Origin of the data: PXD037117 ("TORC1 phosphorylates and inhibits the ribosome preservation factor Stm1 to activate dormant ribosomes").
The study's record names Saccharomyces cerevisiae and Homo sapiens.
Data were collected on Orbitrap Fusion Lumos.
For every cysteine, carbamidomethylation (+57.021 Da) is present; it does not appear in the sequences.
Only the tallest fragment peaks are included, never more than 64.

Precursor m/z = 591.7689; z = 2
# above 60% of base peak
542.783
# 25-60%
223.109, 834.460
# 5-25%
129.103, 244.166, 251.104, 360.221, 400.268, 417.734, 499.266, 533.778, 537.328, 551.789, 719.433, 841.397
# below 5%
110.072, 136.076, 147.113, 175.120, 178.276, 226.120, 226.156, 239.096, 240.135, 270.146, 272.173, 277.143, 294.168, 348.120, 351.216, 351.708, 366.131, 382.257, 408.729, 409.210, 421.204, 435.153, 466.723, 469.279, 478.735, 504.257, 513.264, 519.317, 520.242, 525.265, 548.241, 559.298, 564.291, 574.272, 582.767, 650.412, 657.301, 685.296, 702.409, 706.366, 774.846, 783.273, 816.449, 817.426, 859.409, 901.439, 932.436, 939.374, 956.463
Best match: SYDS[+79.9663]LHRPK (prob. 0.99)
Modified residues: phosphorylation on S4 | Share of listed intensity explained: 82% | Bond coverage: 7 of 8 | Order taken from the database: S1-Y2
What each peak is: {"110.072": "imm H", "129.103": "y1-H2O", "136.076": "imm Y", "147.113": "y1", "223.109": "a2", "226.156": "y2-H2O", "244.166": "y2", "251.104": "b2", "294.168": "internal-HR", "348.120": "b3-H2O", "360.221": "y6-H3PO4++", "366.131": "b3", "382.257": "y3-H2O", "400.268": "y3", "409.210": "y6++", "417.734": "y7-H3PO4++", "421.204": "b7-H3PO4++", "435.153": "b4-H3PO4", "466.723": "y7++", "499.266": "y8-H3PO4++", "519.317": "y4-H2O", "537.328": "y4", "542.783": "prec-H3PO4++", "582.767": "prec-H2O++", "650.412": "y5", "685.296": "b6-H3PO4", "719.433": "y6-H3PO4", "783.273": "b6", "834.460": "y7-H3PO4", "841.397": "b7-H3PO4", "932.436": "y7", "939.374": "b7"}